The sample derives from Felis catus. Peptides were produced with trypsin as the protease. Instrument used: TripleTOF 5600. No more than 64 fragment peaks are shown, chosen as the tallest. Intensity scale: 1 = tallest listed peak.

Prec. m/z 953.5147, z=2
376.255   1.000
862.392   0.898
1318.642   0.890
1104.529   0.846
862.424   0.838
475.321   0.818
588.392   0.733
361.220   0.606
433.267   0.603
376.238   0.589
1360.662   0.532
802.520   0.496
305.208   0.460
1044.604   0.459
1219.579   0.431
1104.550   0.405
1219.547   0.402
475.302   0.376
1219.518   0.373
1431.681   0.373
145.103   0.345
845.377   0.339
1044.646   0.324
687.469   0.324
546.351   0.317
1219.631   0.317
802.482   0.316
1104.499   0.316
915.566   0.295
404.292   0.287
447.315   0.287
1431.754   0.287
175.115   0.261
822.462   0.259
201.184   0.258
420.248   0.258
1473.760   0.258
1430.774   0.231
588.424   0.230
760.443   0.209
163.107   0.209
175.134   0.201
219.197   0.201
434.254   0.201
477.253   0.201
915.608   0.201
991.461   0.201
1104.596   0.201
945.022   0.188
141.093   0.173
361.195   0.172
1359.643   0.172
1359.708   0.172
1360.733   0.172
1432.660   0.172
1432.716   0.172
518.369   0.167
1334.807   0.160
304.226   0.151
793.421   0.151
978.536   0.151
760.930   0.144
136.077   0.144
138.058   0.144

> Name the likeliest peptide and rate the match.
(itraq8)-AVLVDLEPGTMDSVR (prob. 99%)

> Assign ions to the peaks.
y3: 361.22
b1: 376.26
a2: 447.32
b2: 475.32
b3: 588.39
b4: 687.47
b5: 802.48
y8-17: 845.38
y8: 862.42
b6: 915.57
p-17^2: 945.02
y9: 991.46
b7: 1044.60
y10: 1104.53
y11: 1219.55
y12: 1318.64
b11: 1430.77

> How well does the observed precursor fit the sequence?
m/z calculated: 953.5165. Resulting error: -1.9 ppm.

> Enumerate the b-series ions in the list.
b1, b2, b3, b4, b5, b6, b7 and b11.